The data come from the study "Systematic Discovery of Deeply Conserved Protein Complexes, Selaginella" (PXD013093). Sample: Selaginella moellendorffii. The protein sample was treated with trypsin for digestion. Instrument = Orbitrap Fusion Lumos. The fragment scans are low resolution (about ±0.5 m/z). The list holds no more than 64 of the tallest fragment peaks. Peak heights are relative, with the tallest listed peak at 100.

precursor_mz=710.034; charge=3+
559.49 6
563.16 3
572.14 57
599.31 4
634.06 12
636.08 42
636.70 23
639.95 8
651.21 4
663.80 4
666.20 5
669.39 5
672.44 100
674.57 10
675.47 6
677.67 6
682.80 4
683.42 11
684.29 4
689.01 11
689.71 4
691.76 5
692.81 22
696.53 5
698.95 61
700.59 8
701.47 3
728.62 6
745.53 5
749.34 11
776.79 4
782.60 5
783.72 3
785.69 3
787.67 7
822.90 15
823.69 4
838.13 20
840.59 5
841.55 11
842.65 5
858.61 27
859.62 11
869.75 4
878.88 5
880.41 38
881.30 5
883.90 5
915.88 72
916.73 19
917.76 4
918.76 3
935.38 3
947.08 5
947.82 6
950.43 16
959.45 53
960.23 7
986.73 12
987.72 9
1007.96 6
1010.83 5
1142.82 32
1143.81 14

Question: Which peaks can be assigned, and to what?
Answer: y18(3+) 672.44, y16(2+) 915.88, y10(2+) 572.14, y17(2+) 959.45, y11(2+) 636.08, y15(2+) 880.41, y10 1142.82, b8 858.61, y12(2+) 692.81, y8 916.73, y17-H2O(2+) 950.43, y14(2+) 822.90, y10 13C 1143.81, b9 986.73, y13(2+) 749.34, b8-NH3 841.55, b8 13C 859.62, y6 674.57, b9 13C 987.72, y17(3+) 639.95, y7 787.67, y5 559.49, b8-H2O 840.59, b8-NH3 13C 842.65, b7 745.53, y8 13C 917.76, b14(2+) 785.69

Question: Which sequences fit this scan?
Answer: NPSADM(ox)LLKPEELDADLIK 99%

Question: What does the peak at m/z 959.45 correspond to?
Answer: Identity of m/z 959.45: y17(2+) - the last 17 residues (SADMLLKPEELDADLIK), charge 2+.